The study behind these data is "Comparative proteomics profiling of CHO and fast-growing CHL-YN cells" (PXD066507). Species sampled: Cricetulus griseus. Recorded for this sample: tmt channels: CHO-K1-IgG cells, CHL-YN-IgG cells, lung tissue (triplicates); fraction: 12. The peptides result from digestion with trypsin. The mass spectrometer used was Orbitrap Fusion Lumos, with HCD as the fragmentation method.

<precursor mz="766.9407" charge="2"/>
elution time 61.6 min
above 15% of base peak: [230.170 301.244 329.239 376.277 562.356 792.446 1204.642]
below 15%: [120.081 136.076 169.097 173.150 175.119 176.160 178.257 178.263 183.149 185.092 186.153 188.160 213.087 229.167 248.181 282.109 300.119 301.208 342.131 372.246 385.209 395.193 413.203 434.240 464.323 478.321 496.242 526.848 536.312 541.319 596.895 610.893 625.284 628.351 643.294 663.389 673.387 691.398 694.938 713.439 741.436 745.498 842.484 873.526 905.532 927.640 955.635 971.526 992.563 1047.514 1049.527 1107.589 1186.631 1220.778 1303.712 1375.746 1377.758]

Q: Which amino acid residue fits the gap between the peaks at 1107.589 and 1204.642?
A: A difference of 97.053 is observed; it matches proline (P), residue mass 97.053.

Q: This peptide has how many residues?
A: Length: 9 residues.

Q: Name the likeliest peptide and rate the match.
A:
* (tmt)-VPDSITEWK(tmt), secure, 99%

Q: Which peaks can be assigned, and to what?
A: {"376.277": "y1 +K(tmt)", "562.356": "y2 +W", "691.398": "y3 +E", "792.446": "y4 +T", "905.532": "y5 +I", "992.563": "y6 +S", "1107.589": "y7 +D", "1204.642": "y8 +P", "329.239": "b1 +(tmt)-V", "541.319": "b3 +PD", "628.351": "b4 +S", "741.436": "b5 +I", "842.484": "b6 +T", "971.526": "b7 +E", "673.387": "y3-18", "1186.631": "y8-18", "301.244": "a1", "713.439": "a5", "185.092": "PD-28 internal", "213.087": "PD internal", "282.109": "PDS-18 internal", "300.119": "PDS internal", "413.203": "PDSI internal", "643.294": "PDSITE internal", "230.170": "whole tag"}
Another precursor seems to contribute: (tmt)-ASK(tmt)PLPPAPAPDEYLVSPITGEK(tmt) [z=4] - y4 663.389, b3 745.498, y6 873.526, b5 955.635, b8 1220.778